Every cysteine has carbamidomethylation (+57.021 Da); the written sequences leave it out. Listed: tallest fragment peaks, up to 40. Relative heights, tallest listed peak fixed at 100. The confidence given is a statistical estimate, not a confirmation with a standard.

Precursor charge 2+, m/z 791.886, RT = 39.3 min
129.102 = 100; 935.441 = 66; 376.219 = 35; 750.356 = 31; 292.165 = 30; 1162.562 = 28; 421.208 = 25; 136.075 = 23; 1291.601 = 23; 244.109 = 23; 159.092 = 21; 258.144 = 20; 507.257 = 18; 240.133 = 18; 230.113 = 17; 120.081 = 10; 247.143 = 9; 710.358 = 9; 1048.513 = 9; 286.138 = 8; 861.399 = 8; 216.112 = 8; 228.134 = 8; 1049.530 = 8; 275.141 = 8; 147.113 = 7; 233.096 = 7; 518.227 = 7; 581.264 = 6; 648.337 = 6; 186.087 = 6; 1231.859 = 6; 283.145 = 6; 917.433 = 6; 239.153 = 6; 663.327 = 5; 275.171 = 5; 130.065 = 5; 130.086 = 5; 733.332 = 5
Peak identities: [(147.113, "y1"), (275.171, "y2"), (376.219, "y3"), (507.257, "y4"), (750.356, "y6"), (935.441, "y8"), (1048.513, "y9"), (1162.562, "y10"), (1291.601, "y11"), (710.358, "y12++"), (292.165, "b2"), (421.208, "b3"), (648.337, "b5"), (129.102, "y1-H2O"), (130.086, "y1-NH3"), (258.144, "y2-NH3"), (733.332, "y6-NH3"), (861.399, "y7-NH3"), (917.433, "y8-H2O"), (275.141, "b2-NH3"), (518.227, "b4-NH3"), (186.087, "int GQ"), (216.112, "int GW-CO"), (228.134, "int NL"), (230.113, "int TQ"), (233.096, "int MT"), (244.109, "int GW"), (136.075, "Imm-Y"), (159.092, "Imm-W")]
Peptide: YKENLGQGWMTQK - 99%
Modified residues: none
Cleavages seen: 10 of 12
Protein match: Epoxide hydrolase 1 (EPHX1, P07099)
Neutral mass: 1581.757 Da
Residues the ladder does not order: G6-Q7, G8-W9

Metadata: The sample was sourced from Homo sapiens. Precursors were fragmented using HCD.